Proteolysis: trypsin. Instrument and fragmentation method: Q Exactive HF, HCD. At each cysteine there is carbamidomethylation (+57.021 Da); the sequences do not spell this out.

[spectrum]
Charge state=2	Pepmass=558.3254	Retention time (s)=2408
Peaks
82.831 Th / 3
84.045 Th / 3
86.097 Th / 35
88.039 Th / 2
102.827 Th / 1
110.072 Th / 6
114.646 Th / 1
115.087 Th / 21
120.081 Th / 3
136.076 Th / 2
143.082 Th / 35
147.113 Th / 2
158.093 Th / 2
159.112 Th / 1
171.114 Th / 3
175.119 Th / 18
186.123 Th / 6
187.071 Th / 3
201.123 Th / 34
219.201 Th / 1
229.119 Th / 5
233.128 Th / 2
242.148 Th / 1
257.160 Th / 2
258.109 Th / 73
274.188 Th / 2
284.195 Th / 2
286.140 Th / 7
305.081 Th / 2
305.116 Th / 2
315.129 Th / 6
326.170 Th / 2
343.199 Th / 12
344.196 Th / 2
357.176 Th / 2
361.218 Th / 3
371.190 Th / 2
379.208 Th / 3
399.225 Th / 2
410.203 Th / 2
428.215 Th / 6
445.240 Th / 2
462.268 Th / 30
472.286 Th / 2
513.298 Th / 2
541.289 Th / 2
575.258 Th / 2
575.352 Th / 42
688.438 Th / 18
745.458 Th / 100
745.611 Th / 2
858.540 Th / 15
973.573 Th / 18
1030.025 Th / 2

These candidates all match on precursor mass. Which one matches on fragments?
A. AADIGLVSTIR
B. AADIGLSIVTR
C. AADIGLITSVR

Pick C, AADIGLITSVR. b and y ions matched: 11 for A, 11 for B and 13 for C.

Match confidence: 99%
Peak assignments: y1 175.119, y2 274.188, y3 361.218, y4 462.268, y5 575.352, y6 688.438, y7 745.458, y8 858.540, y9 973.573, b2 143.082, b3 258.109, b4 371.190, b5 428.215, y1-NH3 158.093, y2-NH3 257.160, y3-NH3 344.196, y4-NH3 445.240, b5-H2O 410.203, a2 115.087, a4 343.199, int(IG) 171.114, int(AD) 187.071, int(DI-CO) 201.123, int(DI) 229.119, int(IGL) 284.195, int(DIG) 286.140, int(ADIG) 357.176, int(DIGL) 399.225, imm. L/I 86.097, imm. D 88.039